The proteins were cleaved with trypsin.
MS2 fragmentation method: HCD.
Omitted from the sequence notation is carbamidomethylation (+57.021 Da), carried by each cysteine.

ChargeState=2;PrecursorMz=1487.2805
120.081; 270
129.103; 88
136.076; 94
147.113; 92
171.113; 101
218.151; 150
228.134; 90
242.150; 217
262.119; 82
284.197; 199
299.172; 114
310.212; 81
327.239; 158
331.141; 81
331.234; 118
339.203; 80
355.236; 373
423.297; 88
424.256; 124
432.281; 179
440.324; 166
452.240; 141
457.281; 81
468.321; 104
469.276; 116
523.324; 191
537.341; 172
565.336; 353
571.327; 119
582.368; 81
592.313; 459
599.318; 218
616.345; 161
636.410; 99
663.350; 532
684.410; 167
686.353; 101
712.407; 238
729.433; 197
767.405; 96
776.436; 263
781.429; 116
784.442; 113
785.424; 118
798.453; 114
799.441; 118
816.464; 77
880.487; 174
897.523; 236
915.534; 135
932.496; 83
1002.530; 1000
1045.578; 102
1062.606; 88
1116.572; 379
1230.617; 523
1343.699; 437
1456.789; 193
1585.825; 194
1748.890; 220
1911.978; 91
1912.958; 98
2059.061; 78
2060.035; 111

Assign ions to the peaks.
147.113 -> y1 +K, 218.151 -> y2 +A, 331.234 -> y3 +L, 432.281 -> y4 +T, 592.313 -> y5 +C, 663.350 -> y6 +A, 776.436 -> y7 +L, 1002.530 -> y9 +PE, 1116.572 -> y10 +N, 1230.617 -> y11 +N, 1343.699 -> y12 +L, 1456.789 -> y13 +I, 1585.825 -> y14 +E, 1748.890 -> y15 +Y, 1911.978 -> y16 +Y, 171.113 -> b2 +LG, 284.197 -> b3 +L, 355.236 -> b4 +A, 468.321 -> b5 +L, 582.368 -> b6 +N, 729.433 -> b7 +F, 816.464 -> b8 +S, 915.534 -> b9 +V, 1062.606 -> b10 +F, 129.103 -> y1-H2O, 565.336 -> b6-NH3, 712.407 -> b7-NH3, 798.453 -> b8-H2O, 799.441 -> b8-NH3, 897.523 -> b9-H2O, 1045.578 -> b10-NH3, 327.239 -> a4, 440.324 -> a5, 228.134 -> internal-LN, 242.150 -> internal-GLA, 262.119 -> internal-NF, 299.172 -> internal-ALN, 120.081 -> imm(F), 136.076 -> imm(Y)

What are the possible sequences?
LGLALNFSVFYYEILNNPELACTLAK
Posterior probability: 0.99

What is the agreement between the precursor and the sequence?
Error +3.6 ppm vs. calculated m/z 1487.2752.

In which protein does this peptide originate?
14-3-3 protein theta (YWHAQ, P27348), residues 168 to 193.